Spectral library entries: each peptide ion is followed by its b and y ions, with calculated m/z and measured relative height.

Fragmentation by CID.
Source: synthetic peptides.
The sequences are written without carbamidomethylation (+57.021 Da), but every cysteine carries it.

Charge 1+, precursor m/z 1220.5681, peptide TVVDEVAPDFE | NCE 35
415.219 2 b4
507.209 63 y4
544.261 1 b5
578.246 64 y5
643.330 9 b6
677.314 9 y6
714.367 69 b7
806.357 3 y7
811.420 3 b8
921.384 8 y8
926.447 9 b9
1020.452 9 y9
1073.515 100 b10

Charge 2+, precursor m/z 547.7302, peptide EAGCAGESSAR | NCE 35
175.119 5 y1
201.087 5 b2
246.156 12 y2
258.108 2 b3
333.188 27 y3
418.139 6 b4
419.180 9 y8++
420.220 83 y4
447.690 31 y9++
483.209 12 y10++
489.176 12 b5
606.284 100 y6
675.240 9 b7
677.321 61 y7
762.272 5 b8
837.352 5 y8
894.373 19 y9
920.341 3 b10
965.411 3 y10

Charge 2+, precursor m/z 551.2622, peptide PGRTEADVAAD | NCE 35
205.082 6 y2
276.119 4 y3
306.659 2 b6++
311.183 2 b3
364.172 32 b7++
375.187 4 y4
412.230 2 b4
413.706 34 b8++
449.225 100 b9++
484.743 61 b10++
490.214 1 y5
541.273 4 b5
612.310 8 b6
727.337 19 b7
826.405 26 b8
897.442 27 b9
968.480 2 b10

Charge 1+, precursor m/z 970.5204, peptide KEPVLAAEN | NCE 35
404.178 2 y4
454.266 10 b4
517.262 5 y5
567.350 17 b5
638.387 30 b6
709.424 39 b7
713.383 64 y7
838.467 100 b8
842.425 9 y8

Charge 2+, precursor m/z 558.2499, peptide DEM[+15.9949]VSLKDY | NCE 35
182.081 27 y1
245.077 16 b2
297.108 69 y2
313.163 1 y5++
392.112 49 b3
410.199 3 b7++
425.203 68 y3
436.215 37 y7++
467.713 71 b8++
491.181 41 b4
500.736 15 y8++
538.287 31 y4
578.213 15 b5
625.319 100 y5
691.297 38 b6
724.388 49 y6
819.392 24 b7
871.423 34 y7
934.419 79 b8